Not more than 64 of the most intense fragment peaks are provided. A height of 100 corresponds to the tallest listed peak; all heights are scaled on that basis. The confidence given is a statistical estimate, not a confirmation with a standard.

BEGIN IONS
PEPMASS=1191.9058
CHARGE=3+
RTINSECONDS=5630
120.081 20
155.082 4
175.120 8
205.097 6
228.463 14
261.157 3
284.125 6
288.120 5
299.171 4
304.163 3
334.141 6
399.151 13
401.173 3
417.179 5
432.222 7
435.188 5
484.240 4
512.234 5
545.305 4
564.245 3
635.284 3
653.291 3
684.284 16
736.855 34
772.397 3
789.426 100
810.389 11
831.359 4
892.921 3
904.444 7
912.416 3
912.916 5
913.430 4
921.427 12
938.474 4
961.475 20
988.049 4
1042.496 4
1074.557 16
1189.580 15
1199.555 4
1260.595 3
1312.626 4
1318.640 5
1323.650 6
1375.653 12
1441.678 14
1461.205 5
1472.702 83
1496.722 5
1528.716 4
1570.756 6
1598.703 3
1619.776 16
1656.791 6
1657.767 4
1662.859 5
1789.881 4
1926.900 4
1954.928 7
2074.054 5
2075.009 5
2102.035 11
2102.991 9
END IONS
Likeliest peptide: FGETFAFENRLESQQGLFPGEDLGDPFLQER, confident, 99%
Elemental formula: C161H233N41O52
Calculated monoisotopic mass: 3572.6848 Da
Share of listed intensity explained: 80%
Bonds covered: 24 of 30
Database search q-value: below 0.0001
Species: Homo sapiens
Peak assignments:
- y1, 175.120
- y2, 304.163
- y3, 432.222
- y4, 545.305
- y6, 789.426
- y7, 904.444
- y8, 961.475
- y9, 1074.557
- y10, 1189.580
- y11, 1318.640
- y12, 1375.653
- y13, 1472.702
- y13²⁺, 736.855
- y14, 1619.776
- y14²⁺, 810.389
- y16, 1789.881
- y25²⁺, 1461.205
- y26²⁺, 1496.722
- b2, 205.097
- b3, 334.141
- b4, 435.188
- b6, 653.291
- b10, 1199.555
- b11, 1312.626
- b12, 1441.678
- b13, 1528.716
- b15²⁺, 892.921
- b16²⁺, 921.427
- b17, 1954.928
- y6-NH3, 772.397
- b4-H2O, 417.179
- b5-H2O, 564.245
- b6-H2O, 635.284
- b16-H2O²⁺, 912.416
- b16-NH3²⁺, 912.916
- b18-H2O²⁺, 1042.496
- internal PG, 155.082
- internal PGE, 284.125
- internal GET, 288.120
- internal QGL, 299.171
- internal PGED, 399.151
- internal PGEDL, 512.234
- imm(F), 120.081

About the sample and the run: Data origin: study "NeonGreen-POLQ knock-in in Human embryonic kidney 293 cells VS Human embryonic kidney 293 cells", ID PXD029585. Species: Homo sapiens. Conditions of this sample: strain: HEK-293T; material: nuclear extract; extract: mNeonGreen-Trap immunoprecipitation. Digestion of the proteins employed trypsin. Spectra were recorded on Orbitrap Exploris 480 using HCD fragmentation.